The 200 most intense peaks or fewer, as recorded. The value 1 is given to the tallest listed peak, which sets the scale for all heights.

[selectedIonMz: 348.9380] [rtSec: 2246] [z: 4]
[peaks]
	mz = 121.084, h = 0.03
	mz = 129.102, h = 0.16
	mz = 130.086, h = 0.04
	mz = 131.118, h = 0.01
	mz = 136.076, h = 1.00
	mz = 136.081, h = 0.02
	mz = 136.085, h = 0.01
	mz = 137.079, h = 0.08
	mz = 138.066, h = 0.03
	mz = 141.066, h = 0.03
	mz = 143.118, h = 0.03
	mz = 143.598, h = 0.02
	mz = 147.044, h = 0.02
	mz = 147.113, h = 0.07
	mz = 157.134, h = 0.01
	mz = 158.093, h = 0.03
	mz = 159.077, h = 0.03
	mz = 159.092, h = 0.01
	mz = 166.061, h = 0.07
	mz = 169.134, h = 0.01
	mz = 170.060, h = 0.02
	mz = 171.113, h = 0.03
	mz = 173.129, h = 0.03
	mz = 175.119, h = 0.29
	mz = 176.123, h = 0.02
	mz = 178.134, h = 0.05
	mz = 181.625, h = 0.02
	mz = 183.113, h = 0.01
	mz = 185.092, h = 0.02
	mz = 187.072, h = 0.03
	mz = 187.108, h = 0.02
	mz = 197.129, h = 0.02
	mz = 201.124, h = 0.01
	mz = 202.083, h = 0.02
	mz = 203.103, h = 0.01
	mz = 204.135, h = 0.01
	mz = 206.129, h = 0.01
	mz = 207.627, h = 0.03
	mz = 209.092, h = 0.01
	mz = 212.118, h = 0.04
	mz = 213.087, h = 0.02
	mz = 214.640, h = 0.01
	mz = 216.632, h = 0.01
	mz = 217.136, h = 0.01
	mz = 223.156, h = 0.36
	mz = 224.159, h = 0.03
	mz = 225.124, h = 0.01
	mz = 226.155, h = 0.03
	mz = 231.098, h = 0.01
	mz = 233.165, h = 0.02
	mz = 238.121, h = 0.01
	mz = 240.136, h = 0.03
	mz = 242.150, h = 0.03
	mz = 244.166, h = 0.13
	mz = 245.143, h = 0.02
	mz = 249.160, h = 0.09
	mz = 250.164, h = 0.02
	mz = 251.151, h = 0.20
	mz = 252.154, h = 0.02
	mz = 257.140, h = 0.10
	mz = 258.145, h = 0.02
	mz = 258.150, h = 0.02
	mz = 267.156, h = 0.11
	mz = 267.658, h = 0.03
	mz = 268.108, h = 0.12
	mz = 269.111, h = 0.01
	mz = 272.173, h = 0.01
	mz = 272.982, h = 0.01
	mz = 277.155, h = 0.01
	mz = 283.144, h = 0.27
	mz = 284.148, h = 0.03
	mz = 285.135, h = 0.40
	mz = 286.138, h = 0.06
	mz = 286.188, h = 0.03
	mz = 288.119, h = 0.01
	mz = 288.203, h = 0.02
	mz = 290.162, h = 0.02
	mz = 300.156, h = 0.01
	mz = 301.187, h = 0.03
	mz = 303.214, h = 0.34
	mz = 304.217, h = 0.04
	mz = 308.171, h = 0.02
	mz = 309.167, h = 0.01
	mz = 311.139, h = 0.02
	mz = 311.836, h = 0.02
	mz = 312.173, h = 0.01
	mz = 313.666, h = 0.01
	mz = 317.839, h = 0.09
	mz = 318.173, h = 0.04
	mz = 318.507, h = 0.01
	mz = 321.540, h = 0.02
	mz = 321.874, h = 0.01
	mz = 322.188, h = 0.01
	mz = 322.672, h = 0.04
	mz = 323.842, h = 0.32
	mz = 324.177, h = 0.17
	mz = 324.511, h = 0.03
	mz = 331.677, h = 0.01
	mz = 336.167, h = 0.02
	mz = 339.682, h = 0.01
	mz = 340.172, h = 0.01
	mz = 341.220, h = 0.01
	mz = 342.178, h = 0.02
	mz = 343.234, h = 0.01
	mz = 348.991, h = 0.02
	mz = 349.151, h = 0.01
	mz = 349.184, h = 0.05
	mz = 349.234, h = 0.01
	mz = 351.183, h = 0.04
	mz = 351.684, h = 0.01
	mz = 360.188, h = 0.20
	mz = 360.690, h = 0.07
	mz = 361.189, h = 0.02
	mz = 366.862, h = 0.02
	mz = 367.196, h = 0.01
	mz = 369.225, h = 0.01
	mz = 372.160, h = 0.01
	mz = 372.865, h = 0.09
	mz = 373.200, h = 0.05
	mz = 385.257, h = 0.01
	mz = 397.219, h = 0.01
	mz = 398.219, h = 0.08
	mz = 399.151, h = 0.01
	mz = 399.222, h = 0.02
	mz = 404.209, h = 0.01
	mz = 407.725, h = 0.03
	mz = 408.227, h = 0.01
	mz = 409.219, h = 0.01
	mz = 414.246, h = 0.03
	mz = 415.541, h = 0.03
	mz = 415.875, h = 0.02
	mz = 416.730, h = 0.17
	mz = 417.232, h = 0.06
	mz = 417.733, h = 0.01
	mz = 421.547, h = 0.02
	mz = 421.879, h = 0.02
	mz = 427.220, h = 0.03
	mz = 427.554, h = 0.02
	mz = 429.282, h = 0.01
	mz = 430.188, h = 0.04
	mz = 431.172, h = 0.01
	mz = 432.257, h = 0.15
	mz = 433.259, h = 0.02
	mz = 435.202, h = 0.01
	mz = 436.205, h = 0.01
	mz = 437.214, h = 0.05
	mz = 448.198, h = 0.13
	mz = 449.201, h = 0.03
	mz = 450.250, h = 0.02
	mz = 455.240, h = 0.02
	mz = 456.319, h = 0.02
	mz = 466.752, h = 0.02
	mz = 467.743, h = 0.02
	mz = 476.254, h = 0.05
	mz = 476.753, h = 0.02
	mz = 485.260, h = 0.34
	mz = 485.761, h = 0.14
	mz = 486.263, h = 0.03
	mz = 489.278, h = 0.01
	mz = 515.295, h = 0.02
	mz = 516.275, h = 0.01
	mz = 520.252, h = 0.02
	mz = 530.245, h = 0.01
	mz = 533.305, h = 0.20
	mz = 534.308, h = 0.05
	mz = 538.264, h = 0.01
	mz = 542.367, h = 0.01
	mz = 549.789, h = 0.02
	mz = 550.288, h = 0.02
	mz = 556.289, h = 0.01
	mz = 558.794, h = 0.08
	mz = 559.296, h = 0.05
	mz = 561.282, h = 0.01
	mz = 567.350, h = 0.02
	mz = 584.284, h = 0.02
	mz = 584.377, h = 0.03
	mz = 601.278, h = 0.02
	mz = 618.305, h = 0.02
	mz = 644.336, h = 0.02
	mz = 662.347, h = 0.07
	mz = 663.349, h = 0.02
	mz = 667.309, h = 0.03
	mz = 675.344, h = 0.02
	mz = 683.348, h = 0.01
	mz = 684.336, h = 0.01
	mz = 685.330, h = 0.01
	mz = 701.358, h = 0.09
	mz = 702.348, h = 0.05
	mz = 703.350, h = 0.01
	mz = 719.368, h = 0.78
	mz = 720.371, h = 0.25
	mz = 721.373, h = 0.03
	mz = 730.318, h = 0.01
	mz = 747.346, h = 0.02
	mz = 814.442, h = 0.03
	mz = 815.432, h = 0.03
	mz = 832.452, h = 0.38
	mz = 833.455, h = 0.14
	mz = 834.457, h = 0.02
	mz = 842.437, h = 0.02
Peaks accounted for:
136.076	Imm-Y
137.079	Imm-Y 13C
143.118	internal IG-CO
143.598	y2-NH3 2+
158.093	y1-NH3
159.077	internal GE-CO
171.113	internal IG
175.119	y1
176.123	y1 13C
187.072	internal GE
203.103	internal ET-CO
207.627	y3-H2O 2+
213.087	internal ET-H2O
216.632	y3 2+
223.156	internal HI-CO
224.159	internal HI-CO 13C
231.098	internal ET
240.136	internal EK-H2O
249.160	a2
250.164	a2 13C
251.151	internal HI
252.154	internal HI 13C
257.140	internal FH-CO
258.145	internal EK
258.150	y4-H2O 2+
267.156	y4 2+
267.658	y4 2+ 13C
277.155	b2
283.144	internal YF-CO
284.148	internal YF-CO 13C
285.135	internal FH
286.138	internal FH 13C
286.188	y2-NH3
288.119	internal GET
300.156	internal IGE
303.214	y2
304.217	y2 13C
308.171	internal HIG
311.139	internal YF
322.672	y5-H2O 2+
323.842	y8 3+
324.177	y8 3+ 13C
324.511	y8 3+ 13C2
331.677	y5 2+
351.183	y6-H2O 2+
351.684	y6-H2O 2+ 13C
360.188	y6 2+
360.690	y6 2+ 13C
361.189	y6 2+ 13C2
372.865	y9 3+
373.200	y9 3+ 13C
398.219	internal FHI
399.222	internal FHI 13C
407.725	y7-H2O 2+
408.227	y7-H2O 2+ 13C
414.246	y3-H2O
416.730	y7 2+
417.232	y7 2+ 13C
417.733	y7 2+ 13C2
427.220	y10 3+
427.554	y10 3+ 13C
432.257	y3
433.259	y3 13C
437.214	internal HIGE
448.198	internal YFH
449.201	internal YFH 13C
455.240	internal FHIG
476.254	y8-H2O 2+
476.753	y8-H2O 2+ 13C
485.260	y8 2+
485.761	y8 2+ 13C
486.263	y8 2+ 13C2
515.295	y4-H2O
516.275	y4-NH3
533.305	y4
534.308	y4 13C
549.789	y9-H2O 2+
550.288	y9-H2O 2+ 13C
558.794	y9 2+
559.296	y9 2+ 13C
561.282	b4
644.336	y5-H2O
662.347	y5
663.349	y5 13C
701.358	y6-H2O
702.348	y6-NH3
703.350	y6-NH3 13C
719.368	y6
720.371	y6 13C
721.373	y6 13C2
814.442	y7-H2O
815.432	y7-NH3
832.452	y7
833.455	y7 13C
834.457	y7 13C2
Candidate peptides:
- LYFHIGETEKR: 99%
Formula: C64H97N17O18
Backbone bonds with an ion: 10 of 10
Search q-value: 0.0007
Observed mass: 1391.723 Da
Specificity: one end was not made by the enzyme
Order not fixed by the main ion series: none

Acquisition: organism=Cricetulus griseus. Digestion enzyme: trypsin. MS2 spectra: HCD, acquired on Orbitrap Eclipse.